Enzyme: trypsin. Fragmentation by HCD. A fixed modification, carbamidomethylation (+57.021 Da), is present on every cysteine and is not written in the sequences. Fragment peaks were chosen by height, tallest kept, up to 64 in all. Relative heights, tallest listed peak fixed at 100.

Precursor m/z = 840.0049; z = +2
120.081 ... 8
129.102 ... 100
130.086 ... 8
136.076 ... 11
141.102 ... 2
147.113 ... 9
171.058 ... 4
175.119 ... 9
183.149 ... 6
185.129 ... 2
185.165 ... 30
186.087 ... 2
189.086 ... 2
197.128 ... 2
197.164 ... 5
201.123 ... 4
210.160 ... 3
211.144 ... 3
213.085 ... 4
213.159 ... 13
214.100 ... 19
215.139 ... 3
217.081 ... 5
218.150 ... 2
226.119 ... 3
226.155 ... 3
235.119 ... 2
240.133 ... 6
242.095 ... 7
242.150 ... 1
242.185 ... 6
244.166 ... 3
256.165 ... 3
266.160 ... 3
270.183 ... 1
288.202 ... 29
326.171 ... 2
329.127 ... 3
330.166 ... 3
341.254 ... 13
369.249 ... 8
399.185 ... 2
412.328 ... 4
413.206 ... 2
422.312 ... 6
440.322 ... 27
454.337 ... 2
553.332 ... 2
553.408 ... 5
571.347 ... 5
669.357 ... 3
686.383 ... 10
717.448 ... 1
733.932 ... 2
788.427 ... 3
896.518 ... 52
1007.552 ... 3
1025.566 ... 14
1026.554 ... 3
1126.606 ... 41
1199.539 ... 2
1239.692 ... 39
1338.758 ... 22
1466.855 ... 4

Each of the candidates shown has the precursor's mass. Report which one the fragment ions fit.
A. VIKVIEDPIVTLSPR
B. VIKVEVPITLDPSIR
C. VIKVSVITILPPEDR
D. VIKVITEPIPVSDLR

D, sequence VIKVITEPIPVSDLR.

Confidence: firm, 99%
Annotation: 175.119: y1 | 183.149: int(PI-CO) | 185.165: a2 | 197.128: int(PV) | 211.144: int(PI) | 213.159: b2 | 215.139: int(IT) | 242.185: int(IK) | 288.202: y2 | 341.254: b3 | 399.185: int(PVSD) | 412.328: a4 | 422.312: b4-H2O | 440.322: b4 | 454.337: int(IKVI) | 553.408: b5 | 669.357: y6-NH3 | 686.383: y6 | 733.932: y13²⁺ | 896.518: y8 | 1007.552: y9-H2O | 1025.566: y9 | 1126.606: y10 | 1239.692: y11 | 1338.758: y12 | 1466.855: y13